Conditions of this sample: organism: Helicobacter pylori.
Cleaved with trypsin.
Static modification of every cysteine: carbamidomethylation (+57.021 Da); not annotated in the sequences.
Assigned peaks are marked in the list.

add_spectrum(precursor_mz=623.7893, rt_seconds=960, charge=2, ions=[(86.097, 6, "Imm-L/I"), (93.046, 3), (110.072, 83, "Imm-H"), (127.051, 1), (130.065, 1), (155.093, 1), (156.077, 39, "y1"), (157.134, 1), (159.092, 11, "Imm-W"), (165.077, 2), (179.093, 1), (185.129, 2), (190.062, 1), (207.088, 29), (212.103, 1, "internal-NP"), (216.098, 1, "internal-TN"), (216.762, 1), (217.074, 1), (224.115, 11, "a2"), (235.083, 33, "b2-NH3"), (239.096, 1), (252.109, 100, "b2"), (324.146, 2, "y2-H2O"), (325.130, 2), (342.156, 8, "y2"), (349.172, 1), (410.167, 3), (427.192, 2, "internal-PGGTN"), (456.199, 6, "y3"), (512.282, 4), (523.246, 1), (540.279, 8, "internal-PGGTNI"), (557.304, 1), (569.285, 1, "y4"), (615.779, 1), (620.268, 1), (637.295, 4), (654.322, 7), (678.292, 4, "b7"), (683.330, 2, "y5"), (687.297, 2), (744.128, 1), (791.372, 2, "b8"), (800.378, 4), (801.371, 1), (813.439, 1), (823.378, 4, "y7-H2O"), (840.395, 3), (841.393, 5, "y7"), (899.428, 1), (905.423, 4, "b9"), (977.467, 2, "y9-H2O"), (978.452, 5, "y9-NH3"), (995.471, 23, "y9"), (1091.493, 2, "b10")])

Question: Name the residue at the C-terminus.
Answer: Histidine, written H.

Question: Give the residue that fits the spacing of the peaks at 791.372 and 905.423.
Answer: gap=114.051; residue=asparagine (N); residue mass=114.043

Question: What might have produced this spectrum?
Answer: HNPGGTNINWH [confident]

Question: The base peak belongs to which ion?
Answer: The peak at m/z 252.109 comes from b2, that is, the first 2 residues (HN), charge 1+.

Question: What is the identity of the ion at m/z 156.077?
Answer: That peak, m/z 156.077, is y1: the last residue (H), charge 1+.